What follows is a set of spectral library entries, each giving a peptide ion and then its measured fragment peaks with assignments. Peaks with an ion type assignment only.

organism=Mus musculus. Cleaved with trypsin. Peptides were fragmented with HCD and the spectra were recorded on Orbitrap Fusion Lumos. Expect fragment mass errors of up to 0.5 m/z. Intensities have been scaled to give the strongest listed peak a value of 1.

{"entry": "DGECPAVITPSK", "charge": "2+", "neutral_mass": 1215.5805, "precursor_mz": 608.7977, "m_z": [129.1,145.1,147.1,173.1,284.2,302.1,331.2,387.1,405.2,407.0,432.3,545.3,644.4,672.2,715.4,812.5,813.4,915.5,916.5], "h": [0.36,0.15,0.31,0.44,0.15,0.47,0.72,0.16,0.19,0.59,0.52,0.31,0.30,0.15,0.27,1.00,0.37,0.40,0.15], "annotation": ["y_1-H2O","a_2","y_1","b_2","b_3-H2O","b_3","y_3","b_4-H2O","b_4","y_8^2","y_4","y_5","y_6","b_7","y_7","y_8","y_8 iso1","y_9","y_9 iso1"]}
ID confidence: near certain, 99%

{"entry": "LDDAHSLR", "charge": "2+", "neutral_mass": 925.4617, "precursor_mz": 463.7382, "m_z": [110.1,175.1,201.1,229.2,256.8,292.3,344.2,349.6,375.2,376.2,407.3,454.9,495.3,512.3,513.3,524.2,583.4,584.3,698.4,699.5,813.4,814.3], "h": [0.48,0.40,0.38,0.29,0.73,0.44,0.38,0.35,0.72,0.18,0.77,0.23,0.13,0.85,0.22,0.20,0.61,0.22,0.96,0.24,1.00,0.40], "annotation": ["H immonium","y_1","a_2","b_2","y_4^2","y_5^2","b_3","y_6^2","y_3","y_3 iso1","y_7^2","prec-H2O^2","y_4-NH3","y_4","y_4 iso1","a_5","y_5","y_5 iso1","y_6","y_6 iso1","y_7","y_7 iso1"]}
ID confidence: near certain, 99%

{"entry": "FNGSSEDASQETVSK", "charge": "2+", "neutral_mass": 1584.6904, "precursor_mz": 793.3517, "m_z": [217.2,234.1,245.1,262.2,319.2,333.2,434.3,563.3,674.3,691.4,778.5,849.4,964.4,965.5,1093.6,1180.5,1267.6,1324.6,1325.6], "h": [0.64,0.87,0.48,0.66,0.50,0.31,0.44,0.42,0.29,0.40,0.69,0.66,1.00,0.33,0.54,0.66,0.44,0.48,0.38], "annotation": ["y_2-NH3","a_2 or y_2","b_2-NH3","b_2","b_3","y_3","y_4","y_5","y_6-NH3","y_6","y_7","y_8","y_9","y_9 iso1","y_10","y_11","y_12","y_13","y_13 iso1"]}
ID confidence: near certain, 99%